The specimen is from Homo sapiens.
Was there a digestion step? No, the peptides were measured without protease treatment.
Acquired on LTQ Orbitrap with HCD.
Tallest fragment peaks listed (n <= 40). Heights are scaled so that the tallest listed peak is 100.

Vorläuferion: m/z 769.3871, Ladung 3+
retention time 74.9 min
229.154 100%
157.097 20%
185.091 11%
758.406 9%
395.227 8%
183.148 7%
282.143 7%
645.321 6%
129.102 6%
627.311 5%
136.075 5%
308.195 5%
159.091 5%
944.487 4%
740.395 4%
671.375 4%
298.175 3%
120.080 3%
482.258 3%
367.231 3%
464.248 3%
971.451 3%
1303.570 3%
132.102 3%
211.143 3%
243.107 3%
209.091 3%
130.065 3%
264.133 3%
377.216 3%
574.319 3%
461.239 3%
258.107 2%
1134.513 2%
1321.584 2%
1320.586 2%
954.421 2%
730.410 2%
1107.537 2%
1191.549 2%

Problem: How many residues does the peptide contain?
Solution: Length: 19 residues.

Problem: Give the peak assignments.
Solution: y1 +I (132.102), y2 +P (229.154), b2 +SP (185.091), b3 +P (282.143), b4 +I (395.227), b5 +S (482.258), b6 +Y (645.321), b7 +I (758.406), b8 +W (944.487), b9 +Y (1107.537), y2-H2O (211.143), b3-H2O (264.133), b4-H2O (377.216), b5-H2O (464.248), b6-H2O (627.311), b7-H2O (740.395), a2 (157.097), a4 (367.231), a7 (730.410), internal-NQ (243.107), internal-QE (258.107), internal-PIS (298.175), internal-PPI (308.195), internal-PISY (461.239), internal-PISYI (574.319), internal-PPISYI (671.375), Y immonium (136.075), W immonium (159.091)

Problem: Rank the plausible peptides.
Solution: {"SPPISYIWYKQQTNNQEPI": "firm"}

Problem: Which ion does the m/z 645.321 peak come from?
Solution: The signal at m/z 645.321 is annotated b6: the first 6 residues (SPPISY), charge 1+.

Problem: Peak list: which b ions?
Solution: b2, b3, b4, b5, b6, b7, b8 and b9.